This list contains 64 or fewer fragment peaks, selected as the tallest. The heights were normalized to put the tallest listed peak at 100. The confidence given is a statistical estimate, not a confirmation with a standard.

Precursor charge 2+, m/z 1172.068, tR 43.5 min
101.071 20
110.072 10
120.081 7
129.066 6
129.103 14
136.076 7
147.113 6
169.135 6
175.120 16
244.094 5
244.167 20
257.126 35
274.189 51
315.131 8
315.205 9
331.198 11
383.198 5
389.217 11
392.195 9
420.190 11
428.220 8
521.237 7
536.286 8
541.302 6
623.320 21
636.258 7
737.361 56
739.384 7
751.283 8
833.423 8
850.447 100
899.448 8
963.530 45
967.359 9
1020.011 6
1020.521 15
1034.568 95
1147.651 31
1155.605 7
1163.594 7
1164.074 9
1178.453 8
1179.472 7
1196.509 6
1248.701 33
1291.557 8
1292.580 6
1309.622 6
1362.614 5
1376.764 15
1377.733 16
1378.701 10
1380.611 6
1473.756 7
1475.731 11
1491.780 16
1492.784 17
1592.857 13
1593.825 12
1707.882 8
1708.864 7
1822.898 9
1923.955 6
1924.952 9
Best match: AGQYTDDTDQTIAILNSFDVR
Assignment confidence: 0.99
Modified residues: none | Monoisotopic mass: 2342.1026 Da | Intensity explained: 73% | Taxon: Methanococcus maripaludis | Measured neutral mass: 2342.121 Da | Order not fixed by the main ion series: A1-G2
Peaks accounted for:
101.07  a2
120.08  imm(F)
129.07  b2
136.08  imm(Y)
175.12  y1
244.09  internal DQ
257.13  b3
274.19  y2
389.22  y3
392.20  a4
420.19  b4
521.24  b5
536.29  y4
623.32  y5
636.26  b6
737.36  y6
833.42  y7-NH3
850.45  y7
963.53  y8
967.36  b9
1034.57  y9
1147.65  y10
1178.45  b11-H2O
1248.70  y11
1291.56  b12-H2O
1376.76  y12
1380.61  b13
1491.78  y13
1492.78  y13 13C
1592.86  y14
1707.88  y15
1822.90  y16
1923.96  y17
1924.95  y17 13C

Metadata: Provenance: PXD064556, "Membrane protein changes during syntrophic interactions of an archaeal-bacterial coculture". Organisms in this study: Nitratidesulfovibrio vulgaris str. Hildenborough and Methanococcus maripaludis S2. Sample details: material: whole cells; medium: CCMA medium, anaerobic, 37 °C; time: stationary phase. Digested with trypsin. Instrument used: Orbitrap Exploris 480. Fragmentation used: HCD.